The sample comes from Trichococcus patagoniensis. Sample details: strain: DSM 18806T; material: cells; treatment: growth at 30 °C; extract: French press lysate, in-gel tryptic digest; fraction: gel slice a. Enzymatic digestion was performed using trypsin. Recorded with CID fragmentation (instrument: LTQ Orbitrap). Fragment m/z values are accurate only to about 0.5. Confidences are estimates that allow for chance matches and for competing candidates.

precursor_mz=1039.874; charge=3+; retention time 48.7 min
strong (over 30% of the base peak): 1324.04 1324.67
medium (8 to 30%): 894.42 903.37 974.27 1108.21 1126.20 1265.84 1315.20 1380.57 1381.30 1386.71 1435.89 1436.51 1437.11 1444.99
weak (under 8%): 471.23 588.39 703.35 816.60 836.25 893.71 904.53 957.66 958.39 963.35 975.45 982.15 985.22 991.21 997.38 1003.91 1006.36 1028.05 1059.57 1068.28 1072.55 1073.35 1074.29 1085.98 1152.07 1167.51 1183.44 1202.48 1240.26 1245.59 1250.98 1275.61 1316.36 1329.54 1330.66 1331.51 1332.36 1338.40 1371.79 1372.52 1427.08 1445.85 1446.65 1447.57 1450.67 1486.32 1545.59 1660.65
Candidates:
  TKIVC(+57.02)TIGPASES(+27.99)VETLVKLMNAGMNVAR (prob. 0.15)
  TKIVC(+57.02)TIGPAS(+27.99)ESVETLVKLMNAGMNVAR (prob. 0.15)
  TKIVC(+57.02)TIGPASESVET(+27.99)LVKLMNAGMNVAR (prob. 0.05)
The peaks do not settle the modification site.
Peak assignments, assuming the first:
y9	963.35
y27(2+)	1444.99
b6	703.35
b7	816.60
y10-17	1059.57
y27-18(2+)	1435.89
b27(2+) or y27-17(2+)	1436.51